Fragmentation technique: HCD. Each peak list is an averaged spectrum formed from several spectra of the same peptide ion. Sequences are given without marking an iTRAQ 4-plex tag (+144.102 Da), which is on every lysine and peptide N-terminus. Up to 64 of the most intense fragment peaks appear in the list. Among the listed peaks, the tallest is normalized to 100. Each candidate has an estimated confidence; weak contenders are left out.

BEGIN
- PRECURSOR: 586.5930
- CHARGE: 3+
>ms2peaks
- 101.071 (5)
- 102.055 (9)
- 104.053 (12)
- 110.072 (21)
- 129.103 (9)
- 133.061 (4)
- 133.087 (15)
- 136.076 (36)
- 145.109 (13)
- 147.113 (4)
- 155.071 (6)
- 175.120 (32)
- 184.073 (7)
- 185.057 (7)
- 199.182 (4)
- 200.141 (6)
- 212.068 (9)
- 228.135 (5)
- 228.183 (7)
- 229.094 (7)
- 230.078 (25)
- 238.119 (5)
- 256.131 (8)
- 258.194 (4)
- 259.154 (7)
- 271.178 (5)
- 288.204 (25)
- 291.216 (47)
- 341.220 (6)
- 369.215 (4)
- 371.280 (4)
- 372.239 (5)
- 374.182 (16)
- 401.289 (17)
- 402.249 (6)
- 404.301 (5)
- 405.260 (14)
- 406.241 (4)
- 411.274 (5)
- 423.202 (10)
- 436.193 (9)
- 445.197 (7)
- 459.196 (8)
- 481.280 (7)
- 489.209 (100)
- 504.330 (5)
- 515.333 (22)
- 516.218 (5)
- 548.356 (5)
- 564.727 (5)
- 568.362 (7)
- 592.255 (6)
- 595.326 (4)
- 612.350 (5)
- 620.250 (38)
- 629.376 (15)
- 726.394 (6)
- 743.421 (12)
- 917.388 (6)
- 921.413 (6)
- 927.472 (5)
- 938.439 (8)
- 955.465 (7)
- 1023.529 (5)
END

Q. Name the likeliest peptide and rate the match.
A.
1. NDDMIS[Phospho]DNNNIIR (very high)

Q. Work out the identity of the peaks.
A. 489.209 b3 | 620.250 b4 | 175.120 y1 | 230.078 internal DN | 288.204 y2 | 515.333 y4 | 401.289 y3 | 374.182 b2 | 629.376 y5 | 145.109 intact tag | 743.421 y6 | 104.053 immonium M | 259.154 b1 | 229.094 internal NN | 726.394 y6-NH3 | 592.255 a4 | 200.141 internal NI-CO | 917.388 b7-H3PO4 | 341.220 internal NII | 228.135 internal NI | 927.472 y8-H3PO4 | 271.178 y2-NH3 | 612.350 y5-NH3

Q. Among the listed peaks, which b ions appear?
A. b1, b2, b3 and b4.

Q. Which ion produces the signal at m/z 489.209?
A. The peak at m/z 489.209 is the ion b3, which here means the first 3 residues (NDD), charge 1+.

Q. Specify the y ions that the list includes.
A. y1, y2, y3, y4, y5 and y6.